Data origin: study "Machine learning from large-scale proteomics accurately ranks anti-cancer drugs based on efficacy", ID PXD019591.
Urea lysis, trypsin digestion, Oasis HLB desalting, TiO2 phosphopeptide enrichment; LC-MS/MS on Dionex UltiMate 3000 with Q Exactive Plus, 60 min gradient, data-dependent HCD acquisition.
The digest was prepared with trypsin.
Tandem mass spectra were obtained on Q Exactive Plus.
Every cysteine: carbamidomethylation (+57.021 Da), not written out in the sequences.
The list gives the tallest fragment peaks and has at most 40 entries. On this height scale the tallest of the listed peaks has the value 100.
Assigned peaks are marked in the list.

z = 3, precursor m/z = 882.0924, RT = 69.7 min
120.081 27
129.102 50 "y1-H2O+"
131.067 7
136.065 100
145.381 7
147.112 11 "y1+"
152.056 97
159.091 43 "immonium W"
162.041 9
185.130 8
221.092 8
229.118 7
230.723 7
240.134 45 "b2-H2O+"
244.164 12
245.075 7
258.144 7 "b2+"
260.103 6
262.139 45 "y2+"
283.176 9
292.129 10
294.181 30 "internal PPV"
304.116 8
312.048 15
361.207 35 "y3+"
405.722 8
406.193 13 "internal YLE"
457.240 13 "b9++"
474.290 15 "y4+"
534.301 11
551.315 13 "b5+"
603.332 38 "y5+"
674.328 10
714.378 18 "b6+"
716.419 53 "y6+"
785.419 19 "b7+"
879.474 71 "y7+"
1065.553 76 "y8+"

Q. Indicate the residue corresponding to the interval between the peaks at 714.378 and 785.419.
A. The gap amounts to 71.041; the matching residue is alanine (A) at residue mass 71.037.

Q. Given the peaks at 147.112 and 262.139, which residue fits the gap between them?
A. The two peaks differ by 115.027; this matches aspartate (D), residue mass 115.027.

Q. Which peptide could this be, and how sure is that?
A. KEPPVYAAGS[Phospho]LEEQWYLEIVDK
Confidence in the match: confident
Alternative assignments: none close

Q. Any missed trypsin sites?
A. Number missed: 1, directly after K1.

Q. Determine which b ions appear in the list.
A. b2, b5, b6, b7 and b9.

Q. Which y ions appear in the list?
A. y1, y2, y3, y4, y5, y6, y7 and y8.

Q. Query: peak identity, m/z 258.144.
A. At m/z 258.144 the ion is b2+, which denotes the first 2 residues (KE), charge 1+.